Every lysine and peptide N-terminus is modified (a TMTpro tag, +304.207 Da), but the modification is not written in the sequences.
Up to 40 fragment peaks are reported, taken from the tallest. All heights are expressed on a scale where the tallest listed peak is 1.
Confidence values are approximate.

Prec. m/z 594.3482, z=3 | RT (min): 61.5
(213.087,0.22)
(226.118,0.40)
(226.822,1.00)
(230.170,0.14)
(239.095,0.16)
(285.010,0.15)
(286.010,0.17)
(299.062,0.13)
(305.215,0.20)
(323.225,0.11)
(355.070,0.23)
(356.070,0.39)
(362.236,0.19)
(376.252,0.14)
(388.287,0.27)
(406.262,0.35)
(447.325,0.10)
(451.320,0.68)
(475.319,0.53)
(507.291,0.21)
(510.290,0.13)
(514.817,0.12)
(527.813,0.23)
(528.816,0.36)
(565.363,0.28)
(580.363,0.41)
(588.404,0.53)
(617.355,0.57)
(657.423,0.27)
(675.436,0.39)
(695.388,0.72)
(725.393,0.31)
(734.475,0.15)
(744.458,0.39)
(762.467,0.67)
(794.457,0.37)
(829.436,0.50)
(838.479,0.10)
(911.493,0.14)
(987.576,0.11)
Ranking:
#1 GILSSPQVDEK - very strong, 99%
PTMs: only the fixed ones; Calculated monoisotopic mass: 1780.0228 Da; Precursor error: +0.0 ppm; Share of listed intensity explained: 50%; Protein match: Putative lipoprotein (Bd2031, Q6MLH9); Residues: 346-356; Species: Bdellovibrio bacteriovorus; Order taken from the database: P6-Q7
Peak annotations: 226.118 PQ internal, 305.215 tag ion, 362.236 b1, 447.325 a2, 451.320 y1, 475.319 b2, 510.290 y6 2+, 580.363 y2, 588.404 b3, 657.423 b4-H2O, 675.436 b4, 695.388 y3, 734.475 a5, 744.458 b5-H2O, 762.467 b5, 794.457 y4, 987.576 b7

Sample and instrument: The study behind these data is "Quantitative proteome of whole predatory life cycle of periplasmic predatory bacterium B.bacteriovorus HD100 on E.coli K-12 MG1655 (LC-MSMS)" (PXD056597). The sample originates from Bdellovibrio bacteriovorus HD100. Sample conditions: strain: HD100 and K-12 MG1655; material: cell pellet; genotype: wild type; medium: Ca/HEPES buffer. Peptides were produced with trypsin as the protease. Instrument used: Orbitrap Fusion Lumos.